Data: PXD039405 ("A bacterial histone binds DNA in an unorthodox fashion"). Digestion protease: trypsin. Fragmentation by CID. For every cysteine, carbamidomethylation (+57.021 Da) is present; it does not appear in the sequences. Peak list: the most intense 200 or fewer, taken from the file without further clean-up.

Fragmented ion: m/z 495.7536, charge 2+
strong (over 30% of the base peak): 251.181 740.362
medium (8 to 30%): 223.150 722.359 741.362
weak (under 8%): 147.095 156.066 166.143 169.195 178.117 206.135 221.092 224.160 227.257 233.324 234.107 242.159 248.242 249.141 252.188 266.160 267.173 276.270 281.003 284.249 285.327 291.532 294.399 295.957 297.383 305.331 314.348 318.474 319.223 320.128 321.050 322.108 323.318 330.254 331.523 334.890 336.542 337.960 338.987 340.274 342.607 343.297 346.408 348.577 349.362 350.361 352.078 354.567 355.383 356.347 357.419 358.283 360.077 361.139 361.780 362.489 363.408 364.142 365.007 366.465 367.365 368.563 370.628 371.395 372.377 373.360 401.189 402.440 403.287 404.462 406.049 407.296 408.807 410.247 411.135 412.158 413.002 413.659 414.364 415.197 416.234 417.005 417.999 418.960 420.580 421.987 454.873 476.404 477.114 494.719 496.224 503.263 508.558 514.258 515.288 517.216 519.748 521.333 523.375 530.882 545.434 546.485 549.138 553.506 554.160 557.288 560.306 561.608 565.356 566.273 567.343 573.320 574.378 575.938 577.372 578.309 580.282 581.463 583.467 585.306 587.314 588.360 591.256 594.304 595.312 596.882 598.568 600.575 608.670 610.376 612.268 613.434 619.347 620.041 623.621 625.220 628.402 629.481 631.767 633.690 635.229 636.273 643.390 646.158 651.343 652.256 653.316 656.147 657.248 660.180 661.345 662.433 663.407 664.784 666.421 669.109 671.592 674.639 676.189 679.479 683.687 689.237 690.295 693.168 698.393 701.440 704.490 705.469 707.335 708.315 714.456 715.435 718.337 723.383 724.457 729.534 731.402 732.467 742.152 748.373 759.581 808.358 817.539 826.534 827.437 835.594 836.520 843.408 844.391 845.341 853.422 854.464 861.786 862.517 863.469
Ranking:
1) HLPETEHK: 0.99
Modifications: none; Molecular formula: C43H67N13O14; Theoretical neutral mass: 989.4930 Da; Backbone bonds with an ion: 5 of 7; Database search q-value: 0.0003; From protein: MFS transporter (B9G79_09855, A0A1Z3N8Q5); Residues: 217-224; Neutral mass: 989.493 Da; Order not fixed by the main ion series: P3-E4, T5-E6
Peak labels: 514.258 (y4) | 740.362 (y6) | 853.422 (y7) | 707.335 (b6) | 844.391 (b7) | 266.160 (y2-18) | 722.359 (y6-18) | 223.150 (a2) | 741.362 (y6 isotope)